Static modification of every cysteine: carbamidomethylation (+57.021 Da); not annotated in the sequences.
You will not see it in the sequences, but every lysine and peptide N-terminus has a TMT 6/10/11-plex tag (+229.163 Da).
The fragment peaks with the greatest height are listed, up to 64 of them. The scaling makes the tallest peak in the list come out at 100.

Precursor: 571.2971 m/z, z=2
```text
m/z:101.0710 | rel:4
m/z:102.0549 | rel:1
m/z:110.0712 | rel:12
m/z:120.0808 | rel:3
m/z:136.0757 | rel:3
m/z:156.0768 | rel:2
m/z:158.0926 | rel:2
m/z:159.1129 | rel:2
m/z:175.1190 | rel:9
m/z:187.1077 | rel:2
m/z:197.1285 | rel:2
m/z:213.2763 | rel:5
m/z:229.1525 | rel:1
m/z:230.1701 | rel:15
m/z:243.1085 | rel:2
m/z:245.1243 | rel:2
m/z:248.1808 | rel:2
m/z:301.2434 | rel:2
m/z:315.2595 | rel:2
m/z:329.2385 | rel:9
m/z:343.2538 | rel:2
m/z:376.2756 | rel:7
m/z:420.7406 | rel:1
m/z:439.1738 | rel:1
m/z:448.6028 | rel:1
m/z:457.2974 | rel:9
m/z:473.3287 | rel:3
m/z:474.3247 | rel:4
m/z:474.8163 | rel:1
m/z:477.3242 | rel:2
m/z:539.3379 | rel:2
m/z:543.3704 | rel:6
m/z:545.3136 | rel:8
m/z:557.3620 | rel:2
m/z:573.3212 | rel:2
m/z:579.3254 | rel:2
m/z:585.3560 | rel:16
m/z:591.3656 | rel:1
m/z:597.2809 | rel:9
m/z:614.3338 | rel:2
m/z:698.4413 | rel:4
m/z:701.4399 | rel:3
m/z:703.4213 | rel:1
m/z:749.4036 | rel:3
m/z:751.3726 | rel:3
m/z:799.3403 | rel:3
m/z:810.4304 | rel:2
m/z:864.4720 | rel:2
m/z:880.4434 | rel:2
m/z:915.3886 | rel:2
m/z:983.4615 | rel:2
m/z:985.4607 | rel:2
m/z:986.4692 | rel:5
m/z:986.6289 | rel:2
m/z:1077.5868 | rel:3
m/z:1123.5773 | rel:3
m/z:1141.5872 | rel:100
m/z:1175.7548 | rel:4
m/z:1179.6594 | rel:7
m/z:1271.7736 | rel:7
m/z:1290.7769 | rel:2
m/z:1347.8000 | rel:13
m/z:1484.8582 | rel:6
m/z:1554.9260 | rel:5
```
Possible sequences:
1) ISDFGMSR 90%
Calculated monoisotopic mass: 1140.5800 Da
Precursor mass error: -0.3 ppm
Cleavages seen: 5 of 7
Observed mass: 1140.580 Da
Assignments: 175.1190 y1 | 597.2809 y5 | 799.3403 y7 | 343.2538 b1 | 545.3136 b3 | 749.4036 b5 | 880.4434 b6 | 158.0926 y1-NH3 | 245.1243 y2-NH3 | 315.2595 a1 | 1141.5872 p | 120.0808 immonium F | 230.1701 tag ion

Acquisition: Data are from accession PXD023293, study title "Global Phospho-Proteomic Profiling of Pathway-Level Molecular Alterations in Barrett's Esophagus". Sample source (organism): Homo sapiens. Protease used: trypsin. Analysis was carried out on Q Exactive HF-X. The peak lists were processed by MaxQuant, which moves fragments of known charge to their 1+ m/z.